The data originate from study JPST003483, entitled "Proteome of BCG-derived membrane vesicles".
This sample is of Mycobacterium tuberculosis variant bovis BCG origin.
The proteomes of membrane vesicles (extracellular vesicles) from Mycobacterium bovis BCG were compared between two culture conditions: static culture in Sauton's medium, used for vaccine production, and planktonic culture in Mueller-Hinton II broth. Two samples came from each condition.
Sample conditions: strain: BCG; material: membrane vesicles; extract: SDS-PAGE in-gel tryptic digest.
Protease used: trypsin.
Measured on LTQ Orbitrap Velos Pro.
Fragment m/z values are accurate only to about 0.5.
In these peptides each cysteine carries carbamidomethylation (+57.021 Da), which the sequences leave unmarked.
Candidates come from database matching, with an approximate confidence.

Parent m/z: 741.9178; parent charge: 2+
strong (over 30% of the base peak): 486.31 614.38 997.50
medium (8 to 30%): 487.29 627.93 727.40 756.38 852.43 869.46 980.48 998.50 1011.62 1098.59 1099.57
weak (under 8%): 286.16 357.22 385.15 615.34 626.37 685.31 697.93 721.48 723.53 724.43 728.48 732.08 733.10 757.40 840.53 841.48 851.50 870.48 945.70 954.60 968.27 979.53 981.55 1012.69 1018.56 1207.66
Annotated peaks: {"y4": 486.31, "y5": 614.38, "y6": 727.40, "y7": 840.53, "y8": 954.60, "y9": 1011.62, "y10": 1098.59, "y12++": 627.93, "b3": 286.16, "b4": 385.15, "b8": 756.38, "b9": 869.46, "b10": 997.50, "b12": 1207.66, "b7-NH3": 626.37, "b9-H2O": 851.50, "b9-NH3": 852.43, "b10-H2O": 979.53, "b10-NH3": 980.48, "a4": 357.22, "y4 isotope": 487.29, "b8 isotope": 757.40, "b9 isotope": 870.48, "b10-NH3 isotope": 981.55, "b10 isotope": 998.50, "y9 isotope": 1012.69, "y10 isotope": 1099.57}
Putative peptide: DIGVSGNLLQPLTR
Conf.: 0.99
Elemental formula: C64H111N19O21
Precursor mass error: +0.6 ppm
Explained intensity: 88%
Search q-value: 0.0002
Precursor neutral mass: 1481.821 Da